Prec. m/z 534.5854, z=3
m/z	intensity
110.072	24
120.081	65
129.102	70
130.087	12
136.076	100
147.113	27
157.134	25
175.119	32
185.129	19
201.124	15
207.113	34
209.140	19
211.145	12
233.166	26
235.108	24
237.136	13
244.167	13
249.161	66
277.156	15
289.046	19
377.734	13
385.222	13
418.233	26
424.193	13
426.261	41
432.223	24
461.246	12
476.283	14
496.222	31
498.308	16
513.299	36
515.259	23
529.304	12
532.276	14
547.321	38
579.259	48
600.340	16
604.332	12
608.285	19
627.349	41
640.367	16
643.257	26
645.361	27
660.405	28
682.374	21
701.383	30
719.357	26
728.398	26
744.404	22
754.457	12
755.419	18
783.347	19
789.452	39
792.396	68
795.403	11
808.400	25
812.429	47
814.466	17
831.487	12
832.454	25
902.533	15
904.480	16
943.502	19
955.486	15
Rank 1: LRDIEQGFM[+15.9949]SM[+15.9949]SR (0.99)
Calculated mass: 1600.7338 Da
Mass error: +0.4 ppm
Explained intensity: 23%
Cleavages seen: 8 of 12
Protein's organism: Drosophila melanogaster
Precursor neutral mass: 1600.734 Da
Residues the ladder does not order: L1-D3, S10-S12
Annotation:
ion	m/z
Imm-F	120.081
y5-CH4SO+	579.259
b7+	812.429
b5+	627.349
y1+	175.119
y4+	496.222
y5+	643.257
y4-CH4SO+	432.223
y7-CH4SO+	783.347
b6+	755.419
b4+	498.308
b3+	385.222
b7-NH3+	795.403

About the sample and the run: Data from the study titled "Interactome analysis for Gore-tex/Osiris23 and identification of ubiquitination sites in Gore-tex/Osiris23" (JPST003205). Species sampled: Drosophila melanogaster. The sample: strain: Schneider 2 (S2) cells; material: cultured cells; medium: Sf-900II serum-free medium. The enzyme used for digestion was trypsin.